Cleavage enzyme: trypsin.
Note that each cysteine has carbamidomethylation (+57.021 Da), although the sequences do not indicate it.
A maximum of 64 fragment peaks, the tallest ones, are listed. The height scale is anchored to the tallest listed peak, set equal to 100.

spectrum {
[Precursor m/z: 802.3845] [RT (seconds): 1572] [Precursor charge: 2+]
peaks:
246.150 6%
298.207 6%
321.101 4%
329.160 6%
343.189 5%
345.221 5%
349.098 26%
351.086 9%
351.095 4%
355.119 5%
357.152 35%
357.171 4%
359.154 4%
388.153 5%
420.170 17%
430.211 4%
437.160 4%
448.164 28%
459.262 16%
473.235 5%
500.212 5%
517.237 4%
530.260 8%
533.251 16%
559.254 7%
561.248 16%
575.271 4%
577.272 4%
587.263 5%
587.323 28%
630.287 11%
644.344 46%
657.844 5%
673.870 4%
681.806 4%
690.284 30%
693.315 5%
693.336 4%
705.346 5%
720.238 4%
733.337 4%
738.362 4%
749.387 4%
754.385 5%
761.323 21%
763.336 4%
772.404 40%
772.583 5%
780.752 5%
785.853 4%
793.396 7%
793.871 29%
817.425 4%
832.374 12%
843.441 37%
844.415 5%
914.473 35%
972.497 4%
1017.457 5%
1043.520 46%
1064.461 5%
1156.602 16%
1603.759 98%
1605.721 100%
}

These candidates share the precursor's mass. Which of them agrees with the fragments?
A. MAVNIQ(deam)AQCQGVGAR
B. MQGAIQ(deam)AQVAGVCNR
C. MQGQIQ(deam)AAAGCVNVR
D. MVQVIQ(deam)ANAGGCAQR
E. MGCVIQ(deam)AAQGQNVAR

It's E: MGCVIQ(deam)AAQGQNVAR.

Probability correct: 0.99
Ion assignments: {"1603.759": "precursor", "644.344": "y6", "1043.520": "y10", "772.404": "y7", "843.441": "y8", "914.473": "y9", "690.284": "b6", "793.871": "precursor-NH3++", "448.164": "b4", "587.323": "y5", "349.098": "b3", "761.323": "b7", "420.170": "a4", "1156.602": "y11", "533.251": "a5", "459.262": "y4", "561.248": "b5", "832.374": "b8", "1017.457": "b10", "345.221": "y3", "321.101": "a3", "733.337": "a7", "430.211": "internal GCVI"}